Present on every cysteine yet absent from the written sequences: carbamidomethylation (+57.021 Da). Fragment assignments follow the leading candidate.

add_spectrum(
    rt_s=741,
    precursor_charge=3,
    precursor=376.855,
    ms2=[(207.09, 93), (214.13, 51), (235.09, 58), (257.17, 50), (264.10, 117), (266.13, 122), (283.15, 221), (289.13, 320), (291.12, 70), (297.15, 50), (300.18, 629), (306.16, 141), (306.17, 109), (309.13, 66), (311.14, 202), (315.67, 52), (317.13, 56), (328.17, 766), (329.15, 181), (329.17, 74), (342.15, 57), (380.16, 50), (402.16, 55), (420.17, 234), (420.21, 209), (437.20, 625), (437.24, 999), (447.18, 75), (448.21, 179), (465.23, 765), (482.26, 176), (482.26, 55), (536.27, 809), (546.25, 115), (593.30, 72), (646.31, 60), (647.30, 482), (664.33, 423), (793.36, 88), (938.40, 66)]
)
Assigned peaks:
| m/z | ion |
|---|---|
| 437.24 | a4+ |
| 536.27 | y4+ |
| 328.17 | b3+ |
| 465.23 | b4+ |
| 300.18 | a3+ |
| 437.20 | y3+ |
| 647.30 | y5-NH3+ |
| 664.33 | y5+ |
| 289.13 | y2-NH3+ |
| 420.17 | y3-NH3+ |
| 311.14 | b3-NH3+ |
| 448.21 | b4-NH3+ |
| 306.16 | y2+ |
| 266.13 | int. HQ |
| 593.30 | b5+ |
| 214.13 | b2+ |
| 297.15 | b5++ |
Hits:
1. RGNHQVMMR (confidence 0.99)
Modifications: none | Calculated monoisotopic mass: 1127.5441 Da | Explained intensity: 76% | Backbone bonds with an ion: 6 of 8 | Organism: Caulobacter vibrioides | Measured neutral mass: 1127.543 Da | Order not shown by the fragments: R1-G2, M8-R9

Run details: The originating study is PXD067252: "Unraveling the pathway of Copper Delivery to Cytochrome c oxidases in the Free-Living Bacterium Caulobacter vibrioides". The sample material stems from Caulobacter vibrioides NA1000. Sample details: strain: NA1000; material: whole cells. Peptides were generated by digestion with trypsin. Acquired on timsTOF Pro.